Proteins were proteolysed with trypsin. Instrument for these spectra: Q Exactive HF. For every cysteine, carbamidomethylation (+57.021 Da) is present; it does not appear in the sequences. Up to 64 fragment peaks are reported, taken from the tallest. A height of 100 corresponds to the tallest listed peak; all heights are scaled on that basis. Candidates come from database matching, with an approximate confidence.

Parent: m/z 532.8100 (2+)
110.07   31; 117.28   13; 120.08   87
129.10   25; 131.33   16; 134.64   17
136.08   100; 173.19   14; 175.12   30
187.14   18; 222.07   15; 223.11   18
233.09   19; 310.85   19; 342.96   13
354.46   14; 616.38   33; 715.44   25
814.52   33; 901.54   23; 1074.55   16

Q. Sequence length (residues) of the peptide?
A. 9 amino acid residues.

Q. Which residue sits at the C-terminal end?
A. It is arginine (R).

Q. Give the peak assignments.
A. y1 +R 175.12; y5 616.38; y6 +V 715.44; y7 +V 814.52; y8 +S 901.54; b2-H2O 233.09; a2 223.11; imm. Y 136.08

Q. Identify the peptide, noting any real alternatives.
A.
  YSVVQSLLR (firm)

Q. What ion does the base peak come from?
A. The ion imm. Y accounts for m/z 136.08: the immonium ion of tyrosine.

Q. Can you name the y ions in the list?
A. y1, y5, y6, y7 and y8.

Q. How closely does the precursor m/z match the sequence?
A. The error is +2.7 ppm, given a calculated m/z of 532.8086.

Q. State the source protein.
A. Ankyrin repeat and BTB/POZ domain-containing protein 2 (ABTB2, Q8N961), residues 761 to 769.